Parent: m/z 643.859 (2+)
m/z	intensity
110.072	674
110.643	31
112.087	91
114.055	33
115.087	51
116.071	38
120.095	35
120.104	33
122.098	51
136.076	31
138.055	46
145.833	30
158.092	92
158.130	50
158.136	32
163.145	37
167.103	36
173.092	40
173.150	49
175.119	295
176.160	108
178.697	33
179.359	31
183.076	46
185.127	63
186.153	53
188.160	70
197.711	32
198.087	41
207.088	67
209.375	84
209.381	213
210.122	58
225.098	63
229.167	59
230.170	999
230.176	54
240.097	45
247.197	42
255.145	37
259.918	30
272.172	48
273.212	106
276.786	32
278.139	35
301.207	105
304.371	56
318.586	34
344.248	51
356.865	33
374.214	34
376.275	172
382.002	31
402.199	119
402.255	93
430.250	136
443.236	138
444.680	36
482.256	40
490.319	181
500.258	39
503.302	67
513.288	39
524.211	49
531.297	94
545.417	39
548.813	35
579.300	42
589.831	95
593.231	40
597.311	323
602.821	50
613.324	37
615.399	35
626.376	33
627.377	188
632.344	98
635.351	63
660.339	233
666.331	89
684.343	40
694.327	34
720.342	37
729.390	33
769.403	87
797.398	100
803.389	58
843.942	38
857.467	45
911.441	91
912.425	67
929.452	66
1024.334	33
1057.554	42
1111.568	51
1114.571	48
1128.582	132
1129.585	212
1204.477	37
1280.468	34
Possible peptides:
1. [TMT6plex]-AETEHNK[TMT6plex] (firm, 99%)
Theoretical neutral mass: 1285.7032 Da | Bond coverage: 6 of 6 | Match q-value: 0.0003 | Precursor neutral mass: 1285.703 Da | Order not fixed by the main ion series: none
Marked peaks:
- 230.170: cleaved tag
- 110.072: Imm-H
- 660.339: b4
- 627.377: y3
- 490.319: y2
- 376.275: y1
- 430.250: b2
- 273.212: a1
- 301.207: b1
- 797.398: b5
- 632.344: a4
- 531.297: b3
- 402.255: a2
- 911.441: b6
- 769.403: a5
- 503.302: a3
- 635.351: precursor-NH3^2+
- 857.467: y5
- 513.288: b3-H2O

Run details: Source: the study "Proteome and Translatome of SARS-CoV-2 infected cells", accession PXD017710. The specimen is from Homo sapiens. Sample conditions: run type: fraction series; material: cells; fraction: 2. Proteins were proteolysed with trypsin. Which instrument and fragmentation? Q Exactive HF and HCD.